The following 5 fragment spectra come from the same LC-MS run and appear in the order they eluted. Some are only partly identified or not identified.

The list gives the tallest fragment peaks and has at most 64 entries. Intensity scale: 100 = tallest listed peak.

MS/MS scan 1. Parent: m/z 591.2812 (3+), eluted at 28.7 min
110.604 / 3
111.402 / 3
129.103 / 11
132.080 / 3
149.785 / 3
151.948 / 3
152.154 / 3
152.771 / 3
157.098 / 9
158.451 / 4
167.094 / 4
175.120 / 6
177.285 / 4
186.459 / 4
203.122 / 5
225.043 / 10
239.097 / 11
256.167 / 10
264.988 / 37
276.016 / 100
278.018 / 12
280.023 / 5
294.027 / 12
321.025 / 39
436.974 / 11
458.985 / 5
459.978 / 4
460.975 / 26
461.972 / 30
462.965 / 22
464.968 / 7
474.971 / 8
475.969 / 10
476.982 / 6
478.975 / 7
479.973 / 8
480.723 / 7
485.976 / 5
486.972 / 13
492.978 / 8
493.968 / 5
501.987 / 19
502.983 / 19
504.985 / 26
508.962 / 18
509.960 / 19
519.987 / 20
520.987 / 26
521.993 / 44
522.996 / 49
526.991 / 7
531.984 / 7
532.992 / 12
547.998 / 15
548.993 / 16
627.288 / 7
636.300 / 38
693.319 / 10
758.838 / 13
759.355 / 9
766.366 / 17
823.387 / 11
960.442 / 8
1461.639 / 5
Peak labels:
175.120,y1
766.366,y8
960.442,y9
480.723,y9^2+
636.300,y12^2+
693.319,y13^2+
758.838,y14^2+
157.098,b2
256.167,b3
627.288,y12-H2O^2+
129.103,a2
Top candidate: GVVMNPVDH(cam)PHGGGEGR
Assignment confidence: speculative, 25%
Other candidates: GVVMNPVDHPH(cam)GGGEGR, speculative, 10%

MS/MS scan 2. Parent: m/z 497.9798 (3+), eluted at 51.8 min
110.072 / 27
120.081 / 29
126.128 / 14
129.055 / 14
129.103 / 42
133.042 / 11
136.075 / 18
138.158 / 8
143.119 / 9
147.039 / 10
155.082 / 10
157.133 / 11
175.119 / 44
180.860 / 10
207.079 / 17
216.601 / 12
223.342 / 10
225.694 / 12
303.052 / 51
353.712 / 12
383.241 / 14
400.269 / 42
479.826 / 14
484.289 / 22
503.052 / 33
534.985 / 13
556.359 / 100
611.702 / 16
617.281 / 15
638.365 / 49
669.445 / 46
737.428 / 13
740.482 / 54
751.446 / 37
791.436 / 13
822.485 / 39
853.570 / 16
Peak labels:
175.119,y1
400.269,y3
556.359,y5
669.445,y6
740.482,y7
853.570,y8
484.289,b5
638.365,b7
751.446,b8
822.485,b9
383.241,y3-NH3
155.082,internal-PG
Top candidate: KAGINPGIAIGVPKR as its M+1 isotope
Assignment confidence: firm, 99%

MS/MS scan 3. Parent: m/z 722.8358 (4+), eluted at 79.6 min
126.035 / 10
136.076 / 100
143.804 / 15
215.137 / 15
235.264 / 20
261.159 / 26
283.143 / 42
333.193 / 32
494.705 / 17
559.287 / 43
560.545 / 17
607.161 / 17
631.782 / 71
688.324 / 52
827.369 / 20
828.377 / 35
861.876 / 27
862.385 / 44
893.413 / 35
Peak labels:
333.193,y2
559.287,y4
893.413,y7
631.782,b12^2+
688.324,b13^2+
827.369,b15^2+
861.876,b16-H2O^2+
136.076,imm(Y)
862.385,b16-H2O^2+ 13C
Top candidate: VGGTNHSH(cam)ATQDLYDSIAAGNYPEWK
Assignment confidence: speculative, 10%
Other candidates: VGGTNH(cam)SHATQDLYDSIAAGNYPEWK, speculative, 10%; (cam)-VGGTNHSHATQDLYDSIAAGNYPEWK, speculative, 10%

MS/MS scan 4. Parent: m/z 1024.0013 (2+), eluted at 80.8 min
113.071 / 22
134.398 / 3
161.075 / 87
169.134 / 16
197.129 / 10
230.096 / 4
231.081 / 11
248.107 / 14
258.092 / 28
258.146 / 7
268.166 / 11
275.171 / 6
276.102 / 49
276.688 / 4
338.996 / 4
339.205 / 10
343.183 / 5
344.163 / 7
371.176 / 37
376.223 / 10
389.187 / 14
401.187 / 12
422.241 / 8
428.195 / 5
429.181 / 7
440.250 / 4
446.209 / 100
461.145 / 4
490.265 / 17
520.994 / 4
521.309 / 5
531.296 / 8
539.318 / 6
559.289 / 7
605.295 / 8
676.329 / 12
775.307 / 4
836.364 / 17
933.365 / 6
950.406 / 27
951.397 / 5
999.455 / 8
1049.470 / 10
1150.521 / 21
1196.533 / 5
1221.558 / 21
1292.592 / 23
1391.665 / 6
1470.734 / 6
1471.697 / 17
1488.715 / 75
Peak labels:
275.171,y3
376.223,y4
490.265,y5
605.295,y6
676.329,y7
836.364,y8
950.406,y9
1049.470,y10
1150.521,y11
1221.558,y12
1292.592,y13
1391.665,y14
1488.715,y15
276.102,b2
389.187,b3
446.209,b4
559.289,b5
258.146,y3-NH3
933.365,y9-NH3
1471.697,y15-NH3
258.092,b2-H2O
371.176,b3-H2O
428.195,b4-H2O
161.075,a1
248.107,a2
531.296,a5
169.134,internal-PV-CO
197.129,internal-PV
268.166,internal-GLP
339.205,internal-PVAA
440.250,internal-PVAAT
461.145,internal-NC(cam)AD
539.318,internal-PVAATV
Top candidate: (cam)-MSLGLPVAATVNC(cam)ADNTGAK
Assignment confidence: fair, 65%
Other candidates: M(cam)SLGLPVAATVNC(cam)ADNTGAK, speculative, 5%

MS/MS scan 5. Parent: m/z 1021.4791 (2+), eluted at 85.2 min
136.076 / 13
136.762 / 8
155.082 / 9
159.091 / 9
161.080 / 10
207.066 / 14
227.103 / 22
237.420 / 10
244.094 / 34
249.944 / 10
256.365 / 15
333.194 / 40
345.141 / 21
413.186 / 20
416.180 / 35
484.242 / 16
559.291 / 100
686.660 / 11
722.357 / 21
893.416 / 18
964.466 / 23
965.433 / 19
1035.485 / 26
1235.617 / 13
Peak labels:
333.194,y2
559.291,y4
722.357,y5
893.416,y7
964.466,y8
1035.485,y9
1235.617,y11
416.180,b4
155.082,b2-H2O
227.103,internal-PE
244.094,internal-QD
345.141,internal-TQD
413.186,internal-PEW
136.076,imm(Y)
159.091,imm(W)
Top candidate: ATQDLYDSIAAGNYPEWK
Assignment confidence: good, 90%

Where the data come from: Organism: Arabidopsis thaliana. The study asks how blue light intensity reaches the Arabidopsis circadian clock, showing that CRY2 binds the clock protein PRR9 and limits its phosphorylation. Immunoprecipitation-mass spectrometry of PRR9-GFP from blue-light-exposed transgenic seedlings, in biological replicates, was used to map in vivo PRR9 phosphorylation sites. enzyme=trypsin. Fragment spectra were generated by HCD and measured on Orbitrap Fusion Lumos.